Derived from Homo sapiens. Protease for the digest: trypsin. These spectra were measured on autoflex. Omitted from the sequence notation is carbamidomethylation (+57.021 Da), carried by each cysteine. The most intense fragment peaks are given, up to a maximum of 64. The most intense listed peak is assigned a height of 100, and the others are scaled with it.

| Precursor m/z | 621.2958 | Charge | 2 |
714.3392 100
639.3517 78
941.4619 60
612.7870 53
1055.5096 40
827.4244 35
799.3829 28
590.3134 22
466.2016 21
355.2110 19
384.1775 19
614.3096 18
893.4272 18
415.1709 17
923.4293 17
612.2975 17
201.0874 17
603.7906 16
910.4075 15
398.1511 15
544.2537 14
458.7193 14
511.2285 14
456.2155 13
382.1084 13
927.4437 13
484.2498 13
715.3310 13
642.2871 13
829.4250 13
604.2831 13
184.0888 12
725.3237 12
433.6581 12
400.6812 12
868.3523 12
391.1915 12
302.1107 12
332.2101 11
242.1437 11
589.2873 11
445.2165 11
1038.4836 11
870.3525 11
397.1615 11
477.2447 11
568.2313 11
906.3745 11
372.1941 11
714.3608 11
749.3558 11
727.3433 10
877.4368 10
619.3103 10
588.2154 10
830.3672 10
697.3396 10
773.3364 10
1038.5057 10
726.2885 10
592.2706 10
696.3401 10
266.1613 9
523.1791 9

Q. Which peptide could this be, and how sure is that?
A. WNNITEEAHK
Probability: 0.99

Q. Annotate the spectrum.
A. y3 (355.2110), y4 (484.2498), y6 (714.3392), y7 (827.4244), y8 (941.4619), y9 (1055.5096), b3 (415.1709), y2-H2O (266.1613), y9-NH3 (1038.4836), b3-H2O (397.1615), b4-NH3 (511.2285), b7-NH3 (870.3525), precursor-H2O^2 (612.2975), precursor-NH3^2 (612.7870)

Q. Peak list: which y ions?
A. y3, y4, y6, y7, y8 and y9.